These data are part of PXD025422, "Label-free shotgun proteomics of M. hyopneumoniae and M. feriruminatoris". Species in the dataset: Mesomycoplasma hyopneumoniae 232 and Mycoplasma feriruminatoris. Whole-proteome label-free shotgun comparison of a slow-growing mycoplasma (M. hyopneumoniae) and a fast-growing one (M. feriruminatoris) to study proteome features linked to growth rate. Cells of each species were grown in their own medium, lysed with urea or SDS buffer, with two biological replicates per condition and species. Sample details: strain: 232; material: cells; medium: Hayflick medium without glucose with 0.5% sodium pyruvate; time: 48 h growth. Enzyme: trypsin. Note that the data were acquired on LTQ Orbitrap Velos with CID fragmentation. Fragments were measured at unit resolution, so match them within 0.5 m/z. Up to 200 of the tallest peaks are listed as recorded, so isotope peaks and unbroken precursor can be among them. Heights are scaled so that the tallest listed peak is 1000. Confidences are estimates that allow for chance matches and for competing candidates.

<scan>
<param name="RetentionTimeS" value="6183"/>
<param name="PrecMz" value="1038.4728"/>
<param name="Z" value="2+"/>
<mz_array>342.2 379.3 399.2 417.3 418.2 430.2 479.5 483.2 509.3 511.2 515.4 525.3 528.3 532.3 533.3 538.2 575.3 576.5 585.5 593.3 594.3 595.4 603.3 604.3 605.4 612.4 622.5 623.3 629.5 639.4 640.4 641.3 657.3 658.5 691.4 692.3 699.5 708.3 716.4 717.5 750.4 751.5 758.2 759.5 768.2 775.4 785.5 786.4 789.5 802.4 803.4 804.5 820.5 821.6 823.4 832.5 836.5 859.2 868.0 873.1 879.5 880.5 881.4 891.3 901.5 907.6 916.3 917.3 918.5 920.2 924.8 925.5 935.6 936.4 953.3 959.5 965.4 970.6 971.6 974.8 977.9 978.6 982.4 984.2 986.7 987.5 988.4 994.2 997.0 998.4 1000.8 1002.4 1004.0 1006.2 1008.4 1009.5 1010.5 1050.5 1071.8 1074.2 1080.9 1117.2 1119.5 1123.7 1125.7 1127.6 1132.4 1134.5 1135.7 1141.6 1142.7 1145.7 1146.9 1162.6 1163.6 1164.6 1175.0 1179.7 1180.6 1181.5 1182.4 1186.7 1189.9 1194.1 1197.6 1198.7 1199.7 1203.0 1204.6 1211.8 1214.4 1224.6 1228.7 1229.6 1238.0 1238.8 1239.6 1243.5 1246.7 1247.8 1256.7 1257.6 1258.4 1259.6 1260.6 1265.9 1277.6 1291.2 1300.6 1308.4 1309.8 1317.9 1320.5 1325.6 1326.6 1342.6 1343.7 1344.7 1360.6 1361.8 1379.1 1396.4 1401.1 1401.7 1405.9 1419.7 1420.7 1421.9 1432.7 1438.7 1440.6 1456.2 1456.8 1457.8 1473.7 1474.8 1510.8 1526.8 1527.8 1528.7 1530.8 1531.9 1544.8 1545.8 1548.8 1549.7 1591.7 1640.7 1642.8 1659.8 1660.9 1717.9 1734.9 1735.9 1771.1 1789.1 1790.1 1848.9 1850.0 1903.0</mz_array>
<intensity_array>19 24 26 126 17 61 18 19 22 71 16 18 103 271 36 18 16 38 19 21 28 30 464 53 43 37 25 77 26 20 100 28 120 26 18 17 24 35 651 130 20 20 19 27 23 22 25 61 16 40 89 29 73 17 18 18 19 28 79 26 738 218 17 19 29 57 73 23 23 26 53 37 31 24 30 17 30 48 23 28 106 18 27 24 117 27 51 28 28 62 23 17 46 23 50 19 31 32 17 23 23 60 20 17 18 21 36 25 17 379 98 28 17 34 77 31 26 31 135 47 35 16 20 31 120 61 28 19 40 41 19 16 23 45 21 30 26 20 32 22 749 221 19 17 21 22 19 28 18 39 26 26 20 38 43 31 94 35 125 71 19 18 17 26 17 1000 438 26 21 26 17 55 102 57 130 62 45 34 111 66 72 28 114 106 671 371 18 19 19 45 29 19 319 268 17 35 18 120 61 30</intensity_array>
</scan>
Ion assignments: 417.3: y3, 532.3: y4, 603.3: y5, 716.4: y6, 879.5: y7, 1141.6: y9, 1256.7: y10, 1419.7: y11, 1548.8: y12, 1734.9: y13, 1848.9: y14, 528.3: b4, 657.3: b5, 820.5: b6, 935.6: b7, 1050.5: b8, 1197.6: b9, 1360.6: b10, 1473.7: b11, 1544.8: b12, 1659.8: b13, 699.5: y6-17, 1401.7: y11-18, 1530.8: y12-18, 511.2: b4-17, 639.4: b5-18, 640.4: b5-17, 802.4: b6-18, 803.4: b6-17, 918.5: b7-17, 1180.6: b9-17, 1342.6: b10-18, 1343.7: b10-17, 1527.8: b12-17, 418.2: y3 iso1, 533.3: y4 iso1, 604.3: y5 iso1, 641.3: b5-17 iso1, 658.5: b5 iso1, 717.5: y6 iso1, 804.5: b6-17 iso1, 821.6: b6 iso1, 880.5: y7 iso1, 936.4: b7 iso1, 1142.7: y9 iso1, 1181.5: b9-17 iso1, 1198.7: b9 iso1, 1257.6: y10 iso1, 1344.7: b10-17 iso1, 1361.8: b10 iso1, 1420.7: y11 iso1, 1474.8: b11 iso1, 1528.7: b12-17 iso1, 1531.9: y12-18 iso1, 1545.8: b12 iso1, 1549.7: y12 iso1, 1660.9: b13 iso1, 1735.9: y13 iso1, 1850.0: y14 iso1
Assignment: NLNWEYDDFYLADELR, probability 0.99
Molecular formula: C95H130N22O31; Precursor error: +1.8 ppm; Cleavages seen: 12 of 15; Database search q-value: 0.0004; Protein: transketolase (tktA, Q600M4); Position in protein: 269-284; Neutral mass: 2074.931 Da